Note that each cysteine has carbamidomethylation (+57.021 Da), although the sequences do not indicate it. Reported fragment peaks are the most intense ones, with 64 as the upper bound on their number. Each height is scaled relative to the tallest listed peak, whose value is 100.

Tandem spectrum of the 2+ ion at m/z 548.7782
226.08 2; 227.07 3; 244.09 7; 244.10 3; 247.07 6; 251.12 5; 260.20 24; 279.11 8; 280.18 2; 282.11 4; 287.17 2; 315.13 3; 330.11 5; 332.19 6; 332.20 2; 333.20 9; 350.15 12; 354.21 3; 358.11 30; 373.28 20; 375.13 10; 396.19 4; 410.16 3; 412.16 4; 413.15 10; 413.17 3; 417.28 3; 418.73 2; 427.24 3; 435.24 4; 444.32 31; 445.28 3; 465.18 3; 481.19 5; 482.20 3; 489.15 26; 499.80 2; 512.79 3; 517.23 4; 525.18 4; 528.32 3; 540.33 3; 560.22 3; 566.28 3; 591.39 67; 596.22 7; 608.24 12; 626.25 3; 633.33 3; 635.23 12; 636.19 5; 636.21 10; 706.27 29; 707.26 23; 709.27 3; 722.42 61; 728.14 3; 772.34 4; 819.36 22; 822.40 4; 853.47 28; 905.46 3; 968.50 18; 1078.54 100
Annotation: 260.20 y2 +LK | 373.28 y3 +I | 444.32 y4 +A | 591.39 y5 +F | 722.42 y6 +M | 853.47 y7 +M | 427.24 y7++ | 968.50 y8 +D | 244.10 b2 +QD | 375.13 b3 +M | 418.73 y7-NH3++ | 226.08 b2-H2O | 227.07 b2-NH3 | 358.11 b3-NH3 | 489.15 b4-NH3 | 635.23 b5-H2O | 636.21 b5-NH3 | 706.27 b6-H2O | 707.26 b6-NH3 | 819.36 b7-H2O | 247.07 int. DM | 350.15 int. MFA | 410.16 int. MMF | 445.28 int. FAIL | 481.19 int. MMFA
Putative peptide: QDMMFAILK
Est. probability: 0.99
Formula: C49H81N11O13S2
Calculated mass: 1095.5457 Da
Precursor mass error: -3.5 ppm
Taxon: Caulobacter vibrioides
Precursor neutral mass: 1095.542 Da

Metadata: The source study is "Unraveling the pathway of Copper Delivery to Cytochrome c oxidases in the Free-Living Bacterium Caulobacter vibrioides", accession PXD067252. The sample comes from Caulobacter vibrioides NA1000. Experimental condition: strain: NA1000; material: whole cells. The peptides come from proteins digested with trypsin. The mass spectrometer was timsTOF Pro.